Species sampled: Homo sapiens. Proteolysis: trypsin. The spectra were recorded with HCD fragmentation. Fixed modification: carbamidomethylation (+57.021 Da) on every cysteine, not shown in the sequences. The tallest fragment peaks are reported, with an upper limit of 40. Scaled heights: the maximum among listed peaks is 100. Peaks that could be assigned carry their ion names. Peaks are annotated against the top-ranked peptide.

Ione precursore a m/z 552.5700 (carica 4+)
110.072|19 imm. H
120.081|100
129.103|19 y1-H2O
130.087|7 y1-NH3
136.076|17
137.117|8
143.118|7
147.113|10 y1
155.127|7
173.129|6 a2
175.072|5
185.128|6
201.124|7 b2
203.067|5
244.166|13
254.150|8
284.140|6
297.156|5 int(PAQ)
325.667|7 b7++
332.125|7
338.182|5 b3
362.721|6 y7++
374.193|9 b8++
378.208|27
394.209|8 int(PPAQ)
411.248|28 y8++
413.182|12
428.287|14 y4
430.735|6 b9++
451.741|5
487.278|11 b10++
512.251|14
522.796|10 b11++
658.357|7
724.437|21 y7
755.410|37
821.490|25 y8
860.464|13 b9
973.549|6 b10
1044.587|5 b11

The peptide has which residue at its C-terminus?
The residue is lysine (K).

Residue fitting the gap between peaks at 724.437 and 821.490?
The observed gap, 97.053, agrees with the residue mass of proline (P), 97.053.

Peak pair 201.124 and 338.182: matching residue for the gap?
Observed difference: 137.058. Matching residue: histidine (H). Residue mass: 137.059.

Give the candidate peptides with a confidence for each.
SLHSAGPPLLAVTAAPPAQPLAK [confident, 99%]